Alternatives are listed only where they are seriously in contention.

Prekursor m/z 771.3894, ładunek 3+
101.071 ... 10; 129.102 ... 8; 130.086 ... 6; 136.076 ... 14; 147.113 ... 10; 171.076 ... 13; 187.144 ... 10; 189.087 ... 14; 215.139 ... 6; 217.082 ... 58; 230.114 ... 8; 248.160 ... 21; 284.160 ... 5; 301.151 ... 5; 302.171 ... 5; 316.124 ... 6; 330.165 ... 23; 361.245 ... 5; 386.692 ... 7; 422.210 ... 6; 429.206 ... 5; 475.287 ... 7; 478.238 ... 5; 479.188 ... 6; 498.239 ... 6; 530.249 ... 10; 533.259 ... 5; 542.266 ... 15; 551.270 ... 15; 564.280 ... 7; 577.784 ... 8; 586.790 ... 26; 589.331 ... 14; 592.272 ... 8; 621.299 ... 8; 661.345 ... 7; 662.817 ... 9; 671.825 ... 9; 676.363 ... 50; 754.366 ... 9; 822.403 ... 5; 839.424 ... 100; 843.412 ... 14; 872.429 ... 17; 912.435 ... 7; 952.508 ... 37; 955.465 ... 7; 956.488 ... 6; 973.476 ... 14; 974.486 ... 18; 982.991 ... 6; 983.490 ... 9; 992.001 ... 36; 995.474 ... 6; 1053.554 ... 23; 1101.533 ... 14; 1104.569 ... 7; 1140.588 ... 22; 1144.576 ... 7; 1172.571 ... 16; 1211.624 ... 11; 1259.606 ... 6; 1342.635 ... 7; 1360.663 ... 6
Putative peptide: TDLPSRMATQASTLYSNNITK (confidence 0.99)
Elemental formula: C97H162N28O35S
Calculated monoisotopic mass: 2311.1478 Da
Intensity explained: 84%
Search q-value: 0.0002
From protein: NAD(P) transhydrogenase, mitochondrial (NNT, Q13423)
Taxon: Homo sapiens
Precursor neutral mass: 2311.146 Da
Termini: one end was not made by the enzyme
Order not shown by the fragments: T1-D2, P4-A8
Assigned peaks:
839.424: y7
217.082: b2
676.363: y6
952.508: y8
992.001: y18++
586.790: b11++
1053.554: y9
330.165: b3
1140.588: y10
248.160: y2
872.429: b8
1172.571: b11
551.270: b10++
542.266: b10-H2O++
136.076: imm. Y
973.476: b9
1101.533: b10
189.087: a2
589.331: y5
1211.624: y11
147.113: y1
101.071: imm. Q
187.144: TL-CO internal
983.490: y18-NH3++
671.825: b13-H2O++
230.114: TQ internal
577.784: b11-H2O++
129.102: y1-H2O
621.299: b12-H2O++
1144.576: a11
1342.635: b13-H2O
955.465: b9-H2O
661.345: y12-H2O++
475.287: y4
1259.606: b12
982.991: y18-H2O++
130.086: y1-NH3
479.188: YSNN internal
215.139: TL internal
1360.663: b13
316.124: SNN internal
822.403: y7-NH3
478.238: b9-H2O++
302.171: a3
361.245: y3
301.151: ATQ internal
429.206: SNNI internal

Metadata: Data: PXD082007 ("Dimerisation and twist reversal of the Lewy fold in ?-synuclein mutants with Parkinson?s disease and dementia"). The sample material stems from Homo sapiens. Experimental condition: material: brain; extract: sarkosyl-insoluble fraction; method: label-free LC-MS/MS, Q Exactive Plus. Proteins were cut into peptides with trypsin. The fragmentation method was HCD.